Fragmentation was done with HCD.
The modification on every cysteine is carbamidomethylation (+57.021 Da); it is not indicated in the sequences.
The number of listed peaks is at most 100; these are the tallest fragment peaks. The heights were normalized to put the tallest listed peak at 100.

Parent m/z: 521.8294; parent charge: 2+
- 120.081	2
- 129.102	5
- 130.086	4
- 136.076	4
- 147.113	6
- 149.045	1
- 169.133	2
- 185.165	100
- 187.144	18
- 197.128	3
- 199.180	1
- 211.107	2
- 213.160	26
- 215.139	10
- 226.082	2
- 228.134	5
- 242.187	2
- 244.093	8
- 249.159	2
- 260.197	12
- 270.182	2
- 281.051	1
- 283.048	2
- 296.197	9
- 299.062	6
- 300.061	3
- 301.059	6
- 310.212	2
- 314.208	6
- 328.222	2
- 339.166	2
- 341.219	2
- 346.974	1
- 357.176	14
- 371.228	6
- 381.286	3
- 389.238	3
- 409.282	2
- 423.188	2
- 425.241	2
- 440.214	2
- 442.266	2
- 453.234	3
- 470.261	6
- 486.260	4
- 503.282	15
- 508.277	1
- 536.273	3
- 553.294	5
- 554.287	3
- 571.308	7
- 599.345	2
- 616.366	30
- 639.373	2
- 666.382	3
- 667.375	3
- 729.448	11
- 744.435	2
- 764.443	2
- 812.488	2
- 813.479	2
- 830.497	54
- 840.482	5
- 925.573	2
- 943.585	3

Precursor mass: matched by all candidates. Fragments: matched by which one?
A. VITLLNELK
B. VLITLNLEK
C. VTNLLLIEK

Selected: A, VITLLNELK.

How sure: 0.99
Marked peaks: {"y1": 147.11, "y2": 260.20, "y3": 389.24, "y4": 503.28, "y5": 616.37, "y6": 729.45, "y7": 830.50, "y8": 943.59, "b2": 213.16, "b3": 314.21, "y1-H2O": 129.10, "y1-NH3": 130.09, "y2-H2O": 242.19, "y3-H2O": 371.23, "y4-NH3": 486.26, "y5-NH3": 599.35, "y7-H2O": 812.49, "y8-H2O": 925.57, "b3-H2O": 296.20, "b4-H2O": 409.28, "a2": 185.17, "IT-CO internal": 187.14, "IT-H2O internal": 197.13, "IT internal": 215.14, "NE-H2O internal": 226.08, "LN internal": 228.13, "NE internal": 244.09, "ITL-H2O internal": 310.21, "ITL internal": 328.22, "LNE-H2O internal": 339.17, "LLN internal": 341.22, "LNE internal": 357.18, "TLLN internal": 442.27, "LLNE internal": 470.26}